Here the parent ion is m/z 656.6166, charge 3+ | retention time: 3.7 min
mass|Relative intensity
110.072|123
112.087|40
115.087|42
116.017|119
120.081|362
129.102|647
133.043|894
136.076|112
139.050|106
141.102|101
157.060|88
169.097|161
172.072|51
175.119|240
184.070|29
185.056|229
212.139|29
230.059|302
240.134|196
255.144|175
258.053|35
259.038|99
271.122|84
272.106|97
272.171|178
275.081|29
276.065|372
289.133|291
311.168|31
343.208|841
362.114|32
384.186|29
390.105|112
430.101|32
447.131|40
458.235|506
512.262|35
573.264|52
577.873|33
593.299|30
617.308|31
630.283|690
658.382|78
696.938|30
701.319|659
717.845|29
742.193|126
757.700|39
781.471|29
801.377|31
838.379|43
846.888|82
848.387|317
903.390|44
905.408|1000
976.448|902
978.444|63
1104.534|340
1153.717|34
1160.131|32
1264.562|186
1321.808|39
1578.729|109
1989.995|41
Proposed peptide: C(+57.02)DNGSGLC(+57.02)KAGFAGDDAPR (almost certain)
Chemical formula: C78H122N26O30S2; Calculated monoisotopic mass: 1966.8262 Da; Share of listed intensity explained: 74%; Bond coverage: 16 of 18; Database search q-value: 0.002; Neutral mass: 1966.828 Da
What each peak is: 175.119 y1, 272.171 y2, 343.208 y3, 458.235 y4, 573.264 y5, 630.283 y6, 701.319 y7, 848.387 y8, 905.408 y9, 976.448 y10, 1104.534 y11, 1264.562 y12, 717.845 y14++, 1578.729 y16, 846.888 y17++, 276.065 b2, 390.105 b3, 447.131 b4, 255.144 y2-NH3, 838.379 y17-NH3++, 258.053 b2-H2O, 430.101 b4-NH3, 133.043 a1, 362.114 a3, 141.102 int(AP-CO), 169.097 int(AP), 172.072 int(NG), 289.133 int(C(+57.02)K), 112.087 imm. R-NH3, 120.081 imm. F

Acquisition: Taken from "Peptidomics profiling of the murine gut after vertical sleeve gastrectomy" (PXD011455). Species sampled: Mus musculus. Sample conditions: extract: 80% acetonitrile supernatant, HLB solid phase extraction, reduced and alkylated peptides. No digest: the peptides were measured without adding a protease. Spectrometer: Q Exactive.